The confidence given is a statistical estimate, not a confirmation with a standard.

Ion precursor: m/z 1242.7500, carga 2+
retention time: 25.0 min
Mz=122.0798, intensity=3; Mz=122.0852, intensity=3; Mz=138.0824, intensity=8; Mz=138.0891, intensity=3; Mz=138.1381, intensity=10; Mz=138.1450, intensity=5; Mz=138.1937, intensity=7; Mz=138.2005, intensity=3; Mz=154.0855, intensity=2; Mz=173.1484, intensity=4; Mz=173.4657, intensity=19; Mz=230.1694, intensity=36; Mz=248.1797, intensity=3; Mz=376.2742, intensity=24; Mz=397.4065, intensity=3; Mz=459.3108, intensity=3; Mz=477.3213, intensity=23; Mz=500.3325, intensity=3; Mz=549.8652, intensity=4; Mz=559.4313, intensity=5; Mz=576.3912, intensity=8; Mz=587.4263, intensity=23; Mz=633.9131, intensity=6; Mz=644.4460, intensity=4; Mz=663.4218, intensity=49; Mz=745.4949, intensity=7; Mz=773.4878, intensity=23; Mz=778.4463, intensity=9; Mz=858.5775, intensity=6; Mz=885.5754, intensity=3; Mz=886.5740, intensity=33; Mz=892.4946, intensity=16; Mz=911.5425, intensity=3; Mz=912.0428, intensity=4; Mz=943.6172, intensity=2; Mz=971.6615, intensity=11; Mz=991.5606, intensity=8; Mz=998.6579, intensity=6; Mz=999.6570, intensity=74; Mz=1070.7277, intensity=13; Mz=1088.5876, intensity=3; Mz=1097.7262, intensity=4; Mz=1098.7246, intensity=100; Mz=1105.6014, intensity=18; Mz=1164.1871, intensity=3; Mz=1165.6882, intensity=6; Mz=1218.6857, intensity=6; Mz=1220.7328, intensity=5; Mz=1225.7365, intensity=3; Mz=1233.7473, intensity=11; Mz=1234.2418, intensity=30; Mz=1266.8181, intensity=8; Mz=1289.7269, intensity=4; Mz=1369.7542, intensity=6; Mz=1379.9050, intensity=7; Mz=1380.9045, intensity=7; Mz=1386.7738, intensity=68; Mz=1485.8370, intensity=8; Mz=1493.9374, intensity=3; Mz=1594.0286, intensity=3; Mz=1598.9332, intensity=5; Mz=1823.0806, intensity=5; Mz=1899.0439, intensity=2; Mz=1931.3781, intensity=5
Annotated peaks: 376.2742 [y1 +K[TMT6plex]], 477.3213 [y2 +T], 576.3912 [y3 +V], 663.4218 [y4 +S], 778.4463 [y5 +D], 892.4946 [y6 +N], 991.5606 [y7 +V], 1105.6014 [y8 +N], 1218.6857 [y9 +I], 1289.7269 [y10 +A], 1386.7738 [y11 +P], 1485.8370 [y12 +V], 1598.9332 [y13 +L], 587.4263 [b1 +[TMT6plex]-K[TMT6plex]], 644.4460 [b2 +G], 773.4878 [b3 +E], 886.5740 [b4 +L], 999.6570 [b5 +L], 1098.7246 [b6 +V], 1266.8181 [b8 +PA], 633.9131 [b8 2+], 1379.9050 [b9 +I], 1493.9374 [b10 +N], 911.5425 [b13 2+ +VND], 459.3108 [y2-H2O], 1088.5876 [y8-NH3], 1369.7542 [y11-NH3], 559.4313 [a1], 745.4949 [a3], 858.5775 [a4], 971.6615 [a5], 1070.7277 [a6], 1233.7473 [parent-H2O 2+], 1234.2418 [parent-NH3 2+], 230.1694 [cleaved tag], 912.0428 [b13 2+ isotope], 1380.9045 [b9 isotope]
Best hit: [TMT6plex]-K[TMT6plex]GELLVPAINVNDSVTK[TMT6plex] (0.99)
PTMs: a TMT 6/10/11-plex tag on the N-terminus, a TMT 6/10/11-plex tag on K1 and a TMT 6/10/11-plex tag on K17; Molecular formula: C103[13C]12H197N24[15N]3O32; Calculated mass: 2483.4932 Da; Precursor error: -3.1 ppm; Backbone bonds with an ion: 16 of 16; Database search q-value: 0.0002; From protein: Adenosylhomocysteinase (CTHT_0031560, G0S4M7); Position in protein: 173-189; Taxon: Chaetomium thermophilum; Observed mass: 2483.485 Da; Residues whose order the peaks leave open: none

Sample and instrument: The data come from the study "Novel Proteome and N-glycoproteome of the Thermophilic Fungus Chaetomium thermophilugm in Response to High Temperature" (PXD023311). The sample was obtained from Thermochaetoides thermophila. Conditions of this sample: strain: CGMCC 3.17990; material: mycelium; medium: CCM medium; time: 3 days growth; temperature: 30, 50 and 55 °C mixed in one TMT set; fraction: 14. Protease for the digest: trypsin. Mass spectrometer: Q Exactive Plus. Fragmentation method: HCD.